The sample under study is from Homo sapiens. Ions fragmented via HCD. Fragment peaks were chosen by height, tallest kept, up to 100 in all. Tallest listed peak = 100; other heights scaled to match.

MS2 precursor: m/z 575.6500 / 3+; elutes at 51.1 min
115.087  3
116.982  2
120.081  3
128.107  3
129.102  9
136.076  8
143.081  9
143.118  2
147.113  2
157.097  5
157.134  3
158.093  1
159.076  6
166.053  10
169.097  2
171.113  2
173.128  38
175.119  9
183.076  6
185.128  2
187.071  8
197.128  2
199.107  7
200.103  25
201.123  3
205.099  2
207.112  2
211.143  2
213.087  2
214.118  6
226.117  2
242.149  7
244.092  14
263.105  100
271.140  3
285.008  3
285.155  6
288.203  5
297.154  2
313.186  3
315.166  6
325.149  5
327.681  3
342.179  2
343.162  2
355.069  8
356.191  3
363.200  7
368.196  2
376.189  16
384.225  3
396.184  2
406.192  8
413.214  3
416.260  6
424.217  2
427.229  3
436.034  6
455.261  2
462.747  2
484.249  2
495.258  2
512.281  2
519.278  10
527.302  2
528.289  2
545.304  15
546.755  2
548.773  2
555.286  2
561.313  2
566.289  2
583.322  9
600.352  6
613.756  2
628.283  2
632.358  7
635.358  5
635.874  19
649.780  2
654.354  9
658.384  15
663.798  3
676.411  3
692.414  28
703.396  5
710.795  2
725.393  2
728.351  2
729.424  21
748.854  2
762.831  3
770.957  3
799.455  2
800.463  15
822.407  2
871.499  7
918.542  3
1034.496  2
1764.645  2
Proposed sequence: AAAQAAVAAQAAALEQLR isolated at M+1 (0.90)
Molecular formula: C73H126N24O24
Theoretical neutral mass: 1722.9377 Da
Explained intensity: 25%
Backbone bonds with an ion: 16 of 17
Protein's organism: Homo sapiens
Precursor neutral mass: 1723.928 Da (M+1 peak)
Order taken from the database: none
Fragment matches: 115.087: a2; 143.081: b2; 158.093: y1-NH3; 175.119: y1; 214.118: b3; 242.149: AAV internal; 271.140: AAQ internal; 288.203: y2; 313.186: AAVA internal; 325.149: b4-NH3; 342.179: b4; 396.184: b5-NH3; 413.214: b5; 416.260: y3; 484.249: b6; 545.304: y4; 566.289: b7-NH3; 583.322: b7; 654.354: b8; 658.384: y5; 725.393: b9; 729.424: y6; 800.463: y7; 871.499: y8